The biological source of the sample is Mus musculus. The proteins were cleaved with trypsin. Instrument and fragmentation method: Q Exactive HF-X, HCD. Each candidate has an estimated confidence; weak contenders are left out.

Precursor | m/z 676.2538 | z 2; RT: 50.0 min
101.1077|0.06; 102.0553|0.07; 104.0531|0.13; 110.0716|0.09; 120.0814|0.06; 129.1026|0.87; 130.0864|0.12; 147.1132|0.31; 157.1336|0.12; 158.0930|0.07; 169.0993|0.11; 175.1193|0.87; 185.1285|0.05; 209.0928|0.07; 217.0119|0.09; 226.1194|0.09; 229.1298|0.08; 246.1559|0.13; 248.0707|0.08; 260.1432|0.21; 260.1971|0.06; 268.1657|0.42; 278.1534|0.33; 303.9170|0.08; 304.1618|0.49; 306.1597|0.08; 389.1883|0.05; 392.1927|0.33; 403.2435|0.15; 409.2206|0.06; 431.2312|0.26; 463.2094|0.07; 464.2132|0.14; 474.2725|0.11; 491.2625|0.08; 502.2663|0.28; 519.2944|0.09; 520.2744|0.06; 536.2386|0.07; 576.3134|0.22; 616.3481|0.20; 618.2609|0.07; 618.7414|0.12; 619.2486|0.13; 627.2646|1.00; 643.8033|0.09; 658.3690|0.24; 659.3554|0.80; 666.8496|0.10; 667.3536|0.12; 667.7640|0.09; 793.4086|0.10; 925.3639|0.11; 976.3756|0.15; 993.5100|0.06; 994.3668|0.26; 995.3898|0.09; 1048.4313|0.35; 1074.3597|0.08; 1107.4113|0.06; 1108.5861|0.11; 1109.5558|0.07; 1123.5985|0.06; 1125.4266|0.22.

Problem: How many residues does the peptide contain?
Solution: It contains 10 residues.

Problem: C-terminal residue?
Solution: Lysine, symbol K.

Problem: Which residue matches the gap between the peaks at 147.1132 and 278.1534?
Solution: Taking the difference yields 131.0402, in agreement with methionine (M), residue mass 131.0405.

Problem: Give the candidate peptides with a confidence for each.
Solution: {"KMS[+79.9663]EMEEEMK": 0.95}

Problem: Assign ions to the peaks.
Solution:
147.1132,y1
278.1534,y2
536.2386,y4
925.3639,y7
260.1432,b2
1074.3597,b8
129.1026,y1-H2O
130.0864,y1-NH3
389.1883,y3-H2O
1125.4266,y9-H3PO4
976.3756,b8-H3PO4
1107.4113,b9-H3PO4
101.1077,a1
627.2646,prec-H3PO4^2
102.0553,imm(E)
104.0531,imm(M)

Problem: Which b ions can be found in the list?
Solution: b2 and b8.